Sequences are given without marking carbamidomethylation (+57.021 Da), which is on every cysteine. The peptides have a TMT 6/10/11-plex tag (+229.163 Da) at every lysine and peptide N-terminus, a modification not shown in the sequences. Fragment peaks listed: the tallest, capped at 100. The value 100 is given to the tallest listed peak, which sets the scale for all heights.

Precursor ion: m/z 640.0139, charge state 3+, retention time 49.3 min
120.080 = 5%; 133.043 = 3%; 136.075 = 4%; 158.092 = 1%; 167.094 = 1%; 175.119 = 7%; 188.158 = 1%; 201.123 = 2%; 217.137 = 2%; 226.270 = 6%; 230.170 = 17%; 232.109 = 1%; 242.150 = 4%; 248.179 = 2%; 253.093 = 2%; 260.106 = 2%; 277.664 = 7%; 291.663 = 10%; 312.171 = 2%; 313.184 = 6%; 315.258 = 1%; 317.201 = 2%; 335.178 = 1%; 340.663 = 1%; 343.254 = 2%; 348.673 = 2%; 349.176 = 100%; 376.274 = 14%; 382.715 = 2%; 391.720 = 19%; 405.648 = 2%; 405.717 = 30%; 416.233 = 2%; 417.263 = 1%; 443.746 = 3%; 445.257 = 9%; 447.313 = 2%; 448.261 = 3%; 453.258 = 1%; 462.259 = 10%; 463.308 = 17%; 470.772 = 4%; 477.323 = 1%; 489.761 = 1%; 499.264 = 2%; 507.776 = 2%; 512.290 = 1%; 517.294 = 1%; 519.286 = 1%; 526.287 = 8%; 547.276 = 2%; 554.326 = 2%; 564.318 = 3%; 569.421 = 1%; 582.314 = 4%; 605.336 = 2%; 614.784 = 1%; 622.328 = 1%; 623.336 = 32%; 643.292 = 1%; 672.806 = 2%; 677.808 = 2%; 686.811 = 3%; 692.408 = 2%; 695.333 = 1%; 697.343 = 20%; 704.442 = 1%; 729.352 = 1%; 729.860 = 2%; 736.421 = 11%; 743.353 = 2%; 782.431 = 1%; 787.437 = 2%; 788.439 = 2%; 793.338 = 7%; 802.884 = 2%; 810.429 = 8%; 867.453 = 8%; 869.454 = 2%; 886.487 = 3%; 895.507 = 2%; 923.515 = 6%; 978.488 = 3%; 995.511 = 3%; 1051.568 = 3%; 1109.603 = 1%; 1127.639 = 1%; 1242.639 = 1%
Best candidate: SQHDILQMICSK (confidence 99%)
Modified residues: only the fixed ones
Molecular formula: C76[13C]8H142N20[15N]2O24S2
Theoretical neutral mass: 1917.0218 Da
Precursor error: -1.0 ppm
Share of listed intensity explained: 69%
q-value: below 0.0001
Protein: Proliferation marker protein Ki-67 (MKI67, P46013)
Protein positions: 634-645
Taxon: Homo sapiens
Neutral mass: 1917.020 Da
Ion assignments:
133.043 Imm-C(cam)
230.170 tag ion
232.109 int QM-CO
242.150 int LQ
253.093 int HD
260.106 int QM
291.663 b3++
312.171 y3++
317.201 b1+
340.663 b4-NH3++
349.176 b4++
376.274 y1+
405.717 b5++
417.263 a2+
445.257 b2+
453.258 b6-H2O++
462.259 b6++
463.308 y2+
526.287 b7++
554.326 a3+
582.314 b3+
623.336 y3+
697.343 b4+
736.421 y4+
782.431 a5+
810.429 b5+
867.453 y5+
923.515 b6+
978.488 y6-NH3+
995.511 y6+
1051.568 b7+

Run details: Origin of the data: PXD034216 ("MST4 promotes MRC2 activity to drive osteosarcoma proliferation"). Source species: Homo sapiens. Cell pellets lysed in SDT buffer, FASP trypsin digestion, TMT 6-plex labelling, high-pH reverse-phase fractionation, nanoLC C18 separation, Orbitrap data-dependent top10 HCD acquisition in positive mode. Sample details: strain: SaOS-2; material: osteosarcoma cells; tmt mix: MST4 overexpression and empty vector control, three replicates each. enzyme=trypsin. Measured on Orbitrap Fusion (HCD).